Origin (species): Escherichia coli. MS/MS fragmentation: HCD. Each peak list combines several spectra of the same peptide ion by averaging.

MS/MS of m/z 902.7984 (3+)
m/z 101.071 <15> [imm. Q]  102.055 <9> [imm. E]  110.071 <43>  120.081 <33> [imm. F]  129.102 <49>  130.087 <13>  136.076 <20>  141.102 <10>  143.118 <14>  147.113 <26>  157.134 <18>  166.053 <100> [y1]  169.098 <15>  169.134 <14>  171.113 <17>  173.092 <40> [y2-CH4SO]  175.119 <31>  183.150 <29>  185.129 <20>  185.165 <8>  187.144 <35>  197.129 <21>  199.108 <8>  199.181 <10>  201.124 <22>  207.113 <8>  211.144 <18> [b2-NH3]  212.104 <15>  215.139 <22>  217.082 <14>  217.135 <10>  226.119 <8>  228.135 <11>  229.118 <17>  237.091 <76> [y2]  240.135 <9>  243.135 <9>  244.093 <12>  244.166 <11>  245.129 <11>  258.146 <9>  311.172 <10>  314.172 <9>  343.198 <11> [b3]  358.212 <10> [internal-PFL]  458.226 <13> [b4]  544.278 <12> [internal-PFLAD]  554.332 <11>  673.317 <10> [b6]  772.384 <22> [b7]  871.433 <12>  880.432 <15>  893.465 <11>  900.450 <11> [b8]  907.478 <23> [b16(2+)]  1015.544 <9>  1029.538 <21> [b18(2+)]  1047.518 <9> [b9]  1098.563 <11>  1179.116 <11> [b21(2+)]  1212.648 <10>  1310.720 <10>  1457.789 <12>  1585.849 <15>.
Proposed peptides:
1. KVDDNTVQFVLTRPEAPFLADLAM(ox) | highly likely, 90%
Mods: oxidation on M24 | Share of listed intensity explained: 38%